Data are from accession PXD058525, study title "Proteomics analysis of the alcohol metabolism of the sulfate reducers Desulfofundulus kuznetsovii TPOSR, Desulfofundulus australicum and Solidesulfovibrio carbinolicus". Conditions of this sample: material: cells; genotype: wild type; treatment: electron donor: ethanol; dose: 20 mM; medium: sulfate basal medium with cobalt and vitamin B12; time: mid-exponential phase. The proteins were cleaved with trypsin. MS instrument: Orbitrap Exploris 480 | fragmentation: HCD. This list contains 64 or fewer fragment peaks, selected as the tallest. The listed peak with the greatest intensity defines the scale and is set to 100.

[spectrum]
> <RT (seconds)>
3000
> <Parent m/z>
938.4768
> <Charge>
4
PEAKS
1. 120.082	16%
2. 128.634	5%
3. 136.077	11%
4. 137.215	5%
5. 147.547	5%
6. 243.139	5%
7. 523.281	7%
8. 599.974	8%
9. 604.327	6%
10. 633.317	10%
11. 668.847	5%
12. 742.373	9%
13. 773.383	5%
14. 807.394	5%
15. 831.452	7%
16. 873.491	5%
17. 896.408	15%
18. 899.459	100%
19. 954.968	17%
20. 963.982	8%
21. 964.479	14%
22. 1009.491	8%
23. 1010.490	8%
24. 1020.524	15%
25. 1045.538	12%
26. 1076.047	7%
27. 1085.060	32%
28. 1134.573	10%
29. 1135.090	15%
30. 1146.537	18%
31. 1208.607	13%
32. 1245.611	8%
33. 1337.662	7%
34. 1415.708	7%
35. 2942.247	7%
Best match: MSGKVTNLVDYGAFVELEPGVEGLVHISEMSWTR (90%)
PTMs: none | Elemental formula: C167H260N42O52S2 | Theoretical neutral mass: 3749.8433 Da | Precursor error: +9.3 ppm | Cleavages seen: 16 of 33 | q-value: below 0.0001 | From protein: Small ribosomal subunit protein bS1 (C3Y92_01540, A0A4P6HG13) | Location: 296-329 | Observed mass: 3749.878 Da | Residues the ladder does not order: M1-T6, N7-L8, V9-D10, P19-E22, G23-L24, S28-R34
Fragment ions:
ion	m/z
immonium F	120.08
immonium Y	136.08
b10(2+)	523.28
y16(3+)	599.97
b6	604.33
b12(2+)	633.32
b13(2+)	668.85
b14(2+)	742.37
b8	831.45
y7	896.41
y16(2+)	899.46
y17-H2O(2+)	954.97
y17(2+)	963.98
y17(2+)+i	964.48
y8	1009.49
y8+i	1010.49
y18(2+)	1020.52
b10	1045.54
y19-H2O(2+)	1076.05
y19(2+)	1085.06
y20(2+)	1134.57
y9	1146.54
b11	1208.61
y10	1245.61
y12	1415.71